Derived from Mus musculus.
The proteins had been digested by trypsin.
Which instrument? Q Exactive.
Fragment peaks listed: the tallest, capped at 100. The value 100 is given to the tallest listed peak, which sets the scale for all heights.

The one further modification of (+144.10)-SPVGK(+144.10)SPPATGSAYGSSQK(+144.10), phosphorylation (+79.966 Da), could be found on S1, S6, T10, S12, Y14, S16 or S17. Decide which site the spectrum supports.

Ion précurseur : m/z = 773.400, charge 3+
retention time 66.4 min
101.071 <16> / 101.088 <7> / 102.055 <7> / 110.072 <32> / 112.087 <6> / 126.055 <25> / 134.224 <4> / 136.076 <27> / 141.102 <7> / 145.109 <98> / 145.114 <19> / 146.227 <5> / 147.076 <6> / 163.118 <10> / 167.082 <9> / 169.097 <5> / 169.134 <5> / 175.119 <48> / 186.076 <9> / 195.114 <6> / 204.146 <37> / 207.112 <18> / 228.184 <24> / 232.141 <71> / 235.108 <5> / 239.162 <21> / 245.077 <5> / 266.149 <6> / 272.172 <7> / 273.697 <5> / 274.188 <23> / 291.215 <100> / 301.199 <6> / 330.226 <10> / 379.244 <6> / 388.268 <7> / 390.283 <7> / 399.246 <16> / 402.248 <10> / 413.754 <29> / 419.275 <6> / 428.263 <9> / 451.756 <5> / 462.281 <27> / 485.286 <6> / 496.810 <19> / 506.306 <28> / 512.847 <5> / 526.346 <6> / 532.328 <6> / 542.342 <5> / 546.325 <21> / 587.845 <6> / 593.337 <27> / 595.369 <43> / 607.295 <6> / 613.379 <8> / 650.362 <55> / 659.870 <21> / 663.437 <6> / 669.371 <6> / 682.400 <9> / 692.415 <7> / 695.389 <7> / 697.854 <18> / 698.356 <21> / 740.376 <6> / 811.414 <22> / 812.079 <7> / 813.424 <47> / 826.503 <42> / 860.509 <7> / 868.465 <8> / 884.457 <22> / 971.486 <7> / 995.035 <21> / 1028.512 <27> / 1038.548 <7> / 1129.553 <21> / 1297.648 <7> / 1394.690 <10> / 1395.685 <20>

A fit to y13++ at 697.854, y10+ at 1129.553 and y13+ at 1394.690 is obtained with S6 and not with T10. A fit to b1+ at 232.141, b5++ at 379.244 and b3+ at 428.263 is obtained with S6 and not with S1. Evidence: y13++ at 697.854, y9+ at 1028.512 and y10+ at 1129.553. Fits S6. Does not fit S12. It is on S6, making the peptide (+144.10)-SPVGK(+144.10)S(+79.97)PPATGSAYGSSQK(+144.10).

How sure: 99%
Peak annotations:
291.215 → y1+
145.109 → cleaved tag
232.141 → b1+
650.362 → y5+
813.424 → y6+
826.503 → b6-H3PO4+
204.146 → a1+
413.754 → b6-H3PO4++
506.306 → y3+
593.337 → y4+
1028.512 → y9+
136.076 → imm. Y
462.281 → b7-H3PO4++
274.188 → y1-NH3+
884.457 → y7+
698.356 → y13++ isotope
995.035 → y18-H3PO4++
1129.553 → y10+
546.325 → b9-H3PO4++
697.854 → y13++
207.112 → int. AY-CO
101.071 → imm. Q
1394.690 → y13+
402.248 → y2-NH3+
330.226 → int. GK(+144.10)
428.263 → b3+
868.465 → y15-H3PO4++
141.102 → int. PA-CO
1297.648 → y12+
971.486 → y8+
379.244 → b5++
526.346 → int. PVGK(+144.10)
419.275 → y2+
301.199 → a2+
266.149 → int. PPA
485.286 → b4+
195.114 → int. PP
169.097 → int. PA
235.108 → int. AY